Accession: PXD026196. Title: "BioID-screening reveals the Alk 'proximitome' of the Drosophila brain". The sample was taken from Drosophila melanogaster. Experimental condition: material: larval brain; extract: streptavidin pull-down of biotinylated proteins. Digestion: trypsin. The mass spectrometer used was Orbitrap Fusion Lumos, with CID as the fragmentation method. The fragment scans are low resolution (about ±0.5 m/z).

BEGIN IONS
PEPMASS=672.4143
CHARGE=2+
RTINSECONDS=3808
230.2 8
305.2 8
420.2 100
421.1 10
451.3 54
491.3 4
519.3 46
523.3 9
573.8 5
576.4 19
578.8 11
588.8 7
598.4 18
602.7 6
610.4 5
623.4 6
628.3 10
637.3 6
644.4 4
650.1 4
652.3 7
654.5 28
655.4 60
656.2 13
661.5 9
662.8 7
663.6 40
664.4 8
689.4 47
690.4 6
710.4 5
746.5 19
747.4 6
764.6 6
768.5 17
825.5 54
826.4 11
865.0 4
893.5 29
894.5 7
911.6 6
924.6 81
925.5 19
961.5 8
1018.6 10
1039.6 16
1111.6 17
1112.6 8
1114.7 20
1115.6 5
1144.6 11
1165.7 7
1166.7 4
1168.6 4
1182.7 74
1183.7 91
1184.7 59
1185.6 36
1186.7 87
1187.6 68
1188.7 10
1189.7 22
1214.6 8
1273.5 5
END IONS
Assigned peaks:
y1 +K[TMTpro]	451.3
y2 +F	598.4
y3 +G	655.4
y4 +L	768.5
y5 +G	825.5
y6 +V	924.6
b1 +[TMTpro]-D	420.2
b2 +V	519.3
b3 +G	576.4
b4 +L	689.4
b5 +G	746.5
b6 +F	893.5
y3-H2O	637.3
a2	491.3
p-H2O²⁺	663.6
b1 iso1	421.1
y3 iso1	656.2
b4 iso1	690.4
b5 iso1	747.4
y5 iso1	826.4
b6 iso1	894.5
y6 iso1	925.5
Sequences that fit:
#1 [TMTpro]-DVGLGFK[TMTpro] 0.99
Mods: a TMTpro tag on the N-terminus and a TMTpro tag on K7
Monoisotopic mass: 1342.8106 Da
Precursor error: +2.6 ppm
Intensity explained: 48%
Bond coverage: 6 of 6
Species: Drosophila melanogaster
Precursor neutral mass: 1342.814 Da
Order not shown by the fragments: none